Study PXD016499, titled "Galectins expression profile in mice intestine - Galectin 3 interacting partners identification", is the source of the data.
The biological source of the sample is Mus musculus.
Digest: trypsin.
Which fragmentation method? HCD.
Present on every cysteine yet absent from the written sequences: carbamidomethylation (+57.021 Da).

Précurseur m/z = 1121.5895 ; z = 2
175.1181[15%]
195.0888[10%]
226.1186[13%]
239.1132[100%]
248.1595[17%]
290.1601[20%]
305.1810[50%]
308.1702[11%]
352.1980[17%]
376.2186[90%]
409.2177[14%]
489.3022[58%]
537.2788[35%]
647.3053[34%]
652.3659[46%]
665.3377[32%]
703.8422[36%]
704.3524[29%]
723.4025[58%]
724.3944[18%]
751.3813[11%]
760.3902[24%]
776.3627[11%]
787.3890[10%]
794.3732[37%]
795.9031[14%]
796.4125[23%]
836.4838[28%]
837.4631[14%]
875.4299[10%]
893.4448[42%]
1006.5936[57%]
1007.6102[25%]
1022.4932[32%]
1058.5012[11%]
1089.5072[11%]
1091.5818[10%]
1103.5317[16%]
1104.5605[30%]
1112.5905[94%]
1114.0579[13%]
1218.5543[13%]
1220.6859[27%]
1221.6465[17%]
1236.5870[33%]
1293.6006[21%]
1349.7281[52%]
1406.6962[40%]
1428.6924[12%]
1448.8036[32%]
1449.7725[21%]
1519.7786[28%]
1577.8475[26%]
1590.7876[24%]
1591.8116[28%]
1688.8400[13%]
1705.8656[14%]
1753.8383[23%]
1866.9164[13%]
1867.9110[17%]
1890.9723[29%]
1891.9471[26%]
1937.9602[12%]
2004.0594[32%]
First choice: HTLGQQEVEVDGLIAYIAGTK
Confidence: firm, 99%
Also possible: n/a
Modified residues: none | Elemental formula: C99H160N26O33 | Calculated mass: 2241.1641 Da | Precursor error: +0.1 ppm | Protein match: N-acetylglucosamine-6-phosphate deacetylase (Amdhd2, Q8JZV7) | Position in protein: 306-326 | Species: Mus musculus | Residues the ladder does not order: H1-T2, V10-D11, T20-K21
Fragment assignments: 248.1595 = y2, 305.1810 = y3, 376.2186 = y4, 489.3022 = y5, 652.3659 = y6, 723.4025 = y7, 836.4838 = y8, 1006.5936 = y10, 1220.6859 = y12, 1349.7281 = y13, 1448.8036 = y14, 1577.8475 = y15, 1890.9723 = y18, 2004.0594 = y19, 239.1132 = b2, 352.1980 = b3, 409.2177 = b4, 537.2788 = b5, 665.3377 = b6, 794.3732 = b7, 893.4448 = b8, 1022.4932 = b9, 1236.5870 = b11, 1293.6006 = b12, 647.3053 = b12^2, 1406.6962 = b13, 703.8422 = b13^2, 1519.7786 = b14, 760.3902 = b14^2, 1590.7876 = b15, 795.9031 = b15^2, 776.3627 = b7-H2O, 875.4299 = b8-H2O, 1103.5317 = b10-H2O, 1218.5543 = b11-H2O, 751.3813 = b14-H2O^2, 787.3890 = b15-NH3^2, 1112.5905 = p-H2O^2